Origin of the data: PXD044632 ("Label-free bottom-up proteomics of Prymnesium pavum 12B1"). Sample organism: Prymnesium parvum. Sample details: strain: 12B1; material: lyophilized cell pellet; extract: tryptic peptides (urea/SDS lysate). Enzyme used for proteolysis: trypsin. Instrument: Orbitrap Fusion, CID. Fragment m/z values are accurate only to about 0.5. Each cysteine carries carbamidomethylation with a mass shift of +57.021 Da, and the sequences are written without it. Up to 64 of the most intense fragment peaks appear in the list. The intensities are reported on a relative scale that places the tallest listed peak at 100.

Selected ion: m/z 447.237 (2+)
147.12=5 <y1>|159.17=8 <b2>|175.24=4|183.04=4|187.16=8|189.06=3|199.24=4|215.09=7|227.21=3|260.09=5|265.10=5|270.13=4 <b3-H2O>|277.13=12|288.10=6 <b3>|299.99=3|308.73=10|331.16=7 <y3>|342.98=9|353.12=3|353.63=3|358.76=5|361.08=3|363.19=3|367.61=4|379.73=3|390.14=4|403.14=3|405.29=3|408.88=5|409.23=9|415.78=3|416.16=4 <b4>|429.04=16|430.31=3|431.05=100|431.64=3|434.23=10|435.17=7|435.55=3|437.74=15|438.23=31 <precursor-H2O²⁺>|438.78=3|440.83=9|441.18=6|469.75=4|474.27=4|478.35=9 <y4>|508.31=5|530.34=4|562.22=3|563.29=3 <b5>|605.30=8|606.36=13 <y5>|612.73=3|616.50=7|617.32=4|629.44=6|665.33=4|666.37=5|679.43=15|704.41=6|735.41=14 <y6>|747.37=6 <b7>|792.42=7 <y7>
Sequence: TGEQFALK - high
PTMs: none
Elemental formula: C40H64N10O13
Bond coverage: 6 of 7
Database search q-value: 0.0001
Precursor neutral mass: 892.459 Da